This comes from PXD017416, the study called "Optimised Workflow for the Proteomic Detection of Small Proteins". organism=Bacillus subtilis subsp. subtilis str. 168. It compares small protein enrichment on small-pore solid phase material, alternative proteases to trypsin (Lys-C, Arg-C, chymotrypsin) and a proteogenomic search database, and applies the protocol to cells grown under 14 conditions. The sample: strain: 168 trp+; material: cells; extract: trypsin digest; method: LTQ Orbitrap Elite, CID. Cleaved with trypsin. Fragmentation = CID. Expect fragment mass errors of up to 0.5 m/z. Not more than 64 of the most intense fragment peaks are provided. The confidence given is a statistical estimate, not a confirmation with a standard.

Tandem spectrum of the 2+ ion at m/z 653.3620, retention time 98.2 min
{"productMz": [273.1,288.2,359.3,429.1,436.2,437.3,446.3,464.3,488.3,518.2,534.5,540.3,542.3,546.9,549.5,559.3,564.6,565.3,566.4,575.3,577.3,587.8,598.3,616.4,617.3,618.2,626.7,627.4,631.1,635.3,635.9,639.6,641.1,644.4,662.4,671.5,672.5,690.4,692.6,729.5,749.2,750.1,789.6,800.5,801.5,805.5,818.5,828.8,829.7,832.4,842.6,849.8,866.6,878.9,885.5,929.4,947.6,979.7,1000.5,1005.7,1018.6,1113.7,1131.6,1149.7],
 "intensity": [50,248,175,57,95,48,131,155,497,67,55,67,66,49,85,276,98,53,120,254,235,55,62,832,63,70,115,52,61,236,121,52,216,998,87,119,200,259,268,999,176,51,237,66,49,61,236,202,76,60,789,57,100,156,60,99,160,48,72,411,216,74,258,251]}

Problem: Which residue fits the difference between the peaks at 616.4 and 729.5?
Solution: Observed difference: 113.1. Matching residue: leucine or isoleucine (L/I). Residue mass: 113.1.

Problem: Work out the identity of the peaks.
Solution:
y2 +LR	288.2
y3 +A	359.3
y4 +E	488.3
y5 +Q	616.4
y6 +L	729.5
y7 +L	842.6
y8 +Y	1005.7
y9(2+) +S	546.9
y10 +G	1149.7
y10(2+)	575.3
b5	464.3
b6 +L	577.3
b7 +L	690.4
b8 +Q	818.5
b9 +E	947.6
b10 +A	1018.6
b11 +L	1131.6
b5-18	446.3
b6-18	559.3
b8-18	800.5
b10-18	1000.5
b11-18	1113.7
a4	273.1
a5	436.2
a7	662.4
precursor-18(2+)	644.4
y5+i	617.3

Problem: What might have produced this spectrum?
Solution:
  GVGSYLLQEALR, probability 99%

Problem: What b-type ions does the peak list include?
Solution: b5, b6, b7, b8, b9, b10 and b11.